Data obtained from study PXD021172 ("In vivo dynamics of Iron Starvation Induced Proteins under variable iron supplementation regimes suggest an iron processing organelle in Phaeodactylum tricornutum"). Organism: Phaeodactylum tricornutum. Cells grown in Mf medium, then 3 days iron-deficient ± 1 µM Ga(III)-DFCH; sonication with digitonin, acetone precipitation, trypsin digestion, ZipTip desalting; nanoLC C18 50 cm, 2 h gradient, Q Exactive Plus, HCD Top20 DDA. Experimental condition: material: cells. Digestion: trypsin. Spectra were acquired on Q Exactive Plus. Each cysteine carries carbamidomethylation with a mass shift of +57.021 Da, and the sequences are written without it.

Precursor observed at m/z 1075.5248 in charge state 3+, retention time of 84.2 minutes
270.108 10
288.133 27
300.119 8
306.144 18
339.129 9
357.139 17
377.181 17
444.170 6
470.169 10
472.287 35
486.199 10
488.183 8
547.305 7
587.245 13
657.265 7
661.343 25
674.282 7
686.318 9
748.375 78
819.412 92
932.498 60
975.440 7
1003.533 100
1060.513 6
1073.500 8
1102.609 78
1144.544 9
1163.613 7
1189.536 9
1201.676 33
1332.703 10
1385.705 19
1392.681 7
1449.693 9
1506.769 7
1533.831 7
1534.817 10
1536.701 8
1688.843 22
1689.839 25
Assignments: 547.305 y4 | 661.343 y5 | 748.375 y6 | 819.412 y7 | 932.498 y8 | 1003.533 y9 | 1102.609 y10 | 1201.676 y11 | 1332.703 y12 | 1688.843 y16 | 306.144 b3 | 377.181 b4 | 1189.536 b12 | 1449.693 b14 | 1536.701 b15 | 288.133 b3-H2O | 270.108 int PDG | 300.119 int SPD | 357.139 int SPDG | 486.199 int PMEQ | 488.183 int PDGSM | 587.245 int PDGSMV | 657.265 int PMEQGN | 1689.839 y16 iso1
Call: ASFAPMEQGNGVFLSPDGSMVVAIASNCLVR
Est. probability: 90%
Competing matches: none
Mods: only the fixed ones
Molecular formula: C139H222N38O44S3
Calculated monoisotopic mass: 3223.5464 Da
Precursor error: +1.9 ppm
Protein's organism: Phaeodactylum tricornutum
Precursor neutral mass: 3223.553 Da
Residues whose order the peaks leave open: A1-F3, P5-V12, F13-L14, P16-S19, C28-R31